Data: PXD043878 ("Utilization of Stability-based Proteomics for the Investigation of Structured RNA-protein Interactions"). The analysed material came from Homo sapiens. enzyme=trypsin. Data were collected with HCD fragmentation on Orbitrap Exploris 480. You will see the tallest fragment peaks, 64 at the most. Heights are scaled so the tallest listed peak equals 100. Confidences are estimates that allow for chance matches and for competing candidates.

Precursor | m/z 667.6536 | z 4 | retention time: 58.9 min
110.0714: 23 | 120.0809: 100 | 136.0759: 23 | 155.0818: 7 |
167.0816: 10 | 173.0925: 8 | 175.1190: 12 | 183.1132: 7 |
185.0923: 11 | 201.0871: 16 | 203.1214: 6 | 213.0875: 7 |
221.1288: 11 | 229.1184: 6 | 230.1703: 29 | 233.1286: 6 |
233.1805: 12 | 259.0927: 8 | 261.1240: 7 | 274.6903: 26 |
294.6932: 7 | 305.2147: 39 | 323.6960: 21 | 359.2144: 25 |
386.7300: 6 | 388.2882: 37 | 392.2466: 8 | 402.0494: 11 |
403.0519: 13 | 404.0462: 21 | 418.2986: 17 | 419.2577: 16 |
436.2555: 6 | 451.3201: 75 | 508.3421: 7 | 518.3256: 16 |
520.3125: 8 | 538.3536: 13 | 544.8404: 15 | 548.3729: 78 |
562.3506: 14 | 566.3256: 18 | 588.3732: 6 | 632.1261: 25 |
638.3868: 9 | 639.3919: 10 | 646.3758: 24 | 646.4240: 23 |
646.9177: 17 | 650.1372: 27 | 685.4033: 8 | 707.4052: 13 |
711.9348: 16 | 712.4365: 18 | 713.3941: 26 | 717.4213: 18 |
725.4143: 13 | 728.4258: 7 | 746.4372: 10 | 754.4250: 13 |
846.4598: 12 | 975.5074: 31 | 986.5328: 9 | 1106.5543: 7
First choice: [+304.2071]-LSGPSLK[+304.2071]MPSLEISAPK[+304.2071] 90%
Mods: a TMTpro tag on the N-terminus, a TMTpro tag on K7 and a TMTpro tag on K17; Share of listed intensity explained: 26%; Backbone bonds with an ion: 6 of 16; Source protein: Neuroblast differentiation-associated protein AHNAK (AHNAK, Q09666); Taxon: Homo sapiens; Residues whose order the peaks leave open: S2-G3, P4-S5, L6-M8, P9-A15
Ion assignments: 548.3729 (y2); 451.3201 (y1); 305.2147 (whole tag); 274.6903 (y2(2+)); 712.4365 (b8(2+) isotope); 418.2986 (b1); 711.9348 (b8(2+)); 562.3506 (b3); 746.4372 (b5); 728.4258 (b5-H2O)